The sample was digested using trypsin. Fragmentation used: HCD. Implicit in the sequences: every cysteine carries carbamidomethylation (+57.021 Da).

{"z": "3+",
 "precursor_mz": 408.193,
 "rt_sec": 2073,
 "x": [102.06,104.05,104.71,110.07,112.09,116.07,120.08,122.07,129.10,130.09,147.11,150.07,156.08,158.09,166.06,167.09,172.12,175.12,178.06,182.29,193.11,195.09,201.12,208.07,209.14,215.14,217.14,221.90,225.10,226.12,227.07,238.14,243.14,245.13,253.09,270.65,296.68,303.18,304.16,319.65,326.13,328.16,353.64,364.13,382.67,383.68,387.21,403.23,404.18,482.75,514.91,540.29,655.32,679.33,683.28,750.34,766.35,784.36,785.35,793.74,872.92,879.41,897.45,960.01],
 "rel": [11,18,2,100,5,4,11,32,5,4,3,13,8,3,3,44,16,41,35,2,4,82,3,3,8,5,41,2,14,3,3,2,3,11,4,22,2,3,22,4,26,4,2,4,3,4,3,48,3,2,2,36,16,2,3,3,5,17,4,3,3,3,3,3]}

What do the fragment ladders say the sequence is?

Precursor neutral mass is 1221.557 Da (m/z 408.193, charge state 3+).

The y series is read from the C-terminus and starts from water plus a proton (19.018):
y1 175.12: +156.10 = R
y2 304.16: +129.04 = E
y3 403.23: +99.07 = V
y4 540.29: +137.06 = H
y5 655.32: +115.03 = maybe D
y6 784.36: +129.04 = E
y7 897.45: +113.09 = L/I
Taking the last y ion from MH+ leaves 325.11 = unidentified residues

b series, read from the N-terminus, starting from a proton (1.007):
b2 195.09: +194.08 = a gap that fits G + H (order open)
b3 326.13: +131.04 = M
b? 683.28: +357.15 = unidentified residues

Putting the steps together: [194.08 Da]MLE[115.03 Da]HVER. This is not a full sequence. I and L are not distinguished.

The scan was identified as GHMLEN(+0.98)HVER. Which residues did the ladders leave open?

GH weighs 194.080, for the gap of 194.08.
N(+0.98) weighs 115.027, for the gap of 115.03.
Peptide mass: 1221.556 Da (calculated).

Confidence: 99%
What each peak is:
* 102.06 = immonium E
* 104.05 = immonium M
* 110.07 = immonium H
* 112.09 = immonium R-NH3
* 158.09 = y1-NH3
* 167.09 = a2
* 175.12 = y1
* 195.09 = b2
* 215.14 = internal LE-CO
* 217.14 = internal ML-CO
* 225.10 = internal N(+0.98)H-CO
* 243.14 = internal LE
* 245.13 = internal ML
* 253.09 = internal N(+0.98)H
* 270.65 = y4++
* 304.16 = y2
* 319.65 = y5-NH3++
* 326.13 = b3
* 328.16 = y5++
* 383.68 = y6-H2O++
* 403.23 = y3
* 540.29 = y4
* 655.32 = y5
* 683.28 = b6
* 766.35 = y6-H2O
* 784.36 = y6
* 897.45 = y7